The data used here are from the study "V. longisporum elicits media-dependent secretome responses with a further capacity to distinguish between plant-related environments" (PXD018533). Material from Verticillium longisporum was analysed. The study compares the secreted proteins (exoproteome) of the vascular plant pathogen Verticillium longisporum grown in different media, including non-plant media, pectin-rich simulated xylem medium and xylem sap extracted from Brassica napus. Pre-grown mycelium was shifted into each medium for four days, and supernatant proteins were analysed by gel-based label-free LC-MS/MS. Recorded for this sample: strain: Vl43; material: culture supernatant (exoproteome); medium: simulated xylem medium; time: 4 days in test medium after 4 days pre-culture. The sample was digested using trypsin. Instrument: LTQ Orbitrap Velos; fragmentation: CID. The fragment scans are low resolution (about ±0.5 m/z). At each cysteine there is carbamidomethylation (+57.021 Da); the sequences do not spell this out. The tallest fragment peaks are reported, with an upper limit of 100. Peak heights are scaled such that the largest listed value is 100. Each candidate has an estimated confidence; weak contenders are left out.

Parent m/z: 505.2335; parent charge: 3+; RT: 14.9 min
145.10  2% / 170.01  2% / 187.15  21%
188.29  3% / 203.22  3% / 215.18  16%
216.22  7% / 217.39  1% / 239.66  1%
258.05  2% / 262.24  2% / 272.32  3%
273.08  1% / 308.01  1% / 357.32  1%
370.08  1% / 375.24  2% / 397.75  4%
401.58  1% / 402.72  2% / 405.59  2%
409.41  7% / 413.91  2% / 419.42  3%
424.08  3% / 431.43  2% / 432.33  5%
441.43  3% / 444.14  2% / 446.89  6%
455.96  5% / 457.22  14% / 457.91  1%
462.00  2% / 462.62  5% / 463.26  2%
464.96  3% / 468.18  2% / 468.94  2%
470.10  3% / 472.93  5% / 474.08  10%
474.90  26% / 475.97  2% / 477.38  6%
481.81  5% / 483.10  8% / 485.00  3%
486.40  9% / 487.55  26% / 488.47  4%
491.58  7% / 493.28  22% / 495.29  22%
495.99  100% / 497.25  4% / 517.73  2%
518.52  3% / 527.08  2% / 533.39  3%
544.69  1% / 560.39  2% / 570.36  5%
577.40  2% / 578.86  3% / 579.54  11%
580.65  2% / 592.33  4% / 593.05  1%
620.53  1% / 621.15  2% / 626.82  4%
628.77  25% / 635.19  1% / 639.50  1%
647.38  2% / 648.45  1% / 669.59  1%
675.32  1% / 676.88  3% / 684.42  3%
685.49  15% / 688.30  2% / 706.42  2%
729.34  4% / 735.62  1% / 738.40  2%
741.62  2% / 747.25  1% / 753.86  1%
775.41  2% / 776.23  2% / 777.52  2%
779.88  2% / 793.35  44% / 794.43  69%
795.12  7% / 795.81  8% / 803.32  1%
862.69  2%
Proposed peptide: GSLVGHSDNNAAEDK - 98%
PTMs: none
Intensity explained: 13%
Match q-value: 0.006
Order taken from the database: G5-E13
Labelled peaks:
628.77 y12 2+
685.49 y13 2+
457.22 y13 3+
579.54 y11 2+
486.40 y14 3+
626.82 b13 2+
684.42 b14 2+
262.24 y2
258.05 b3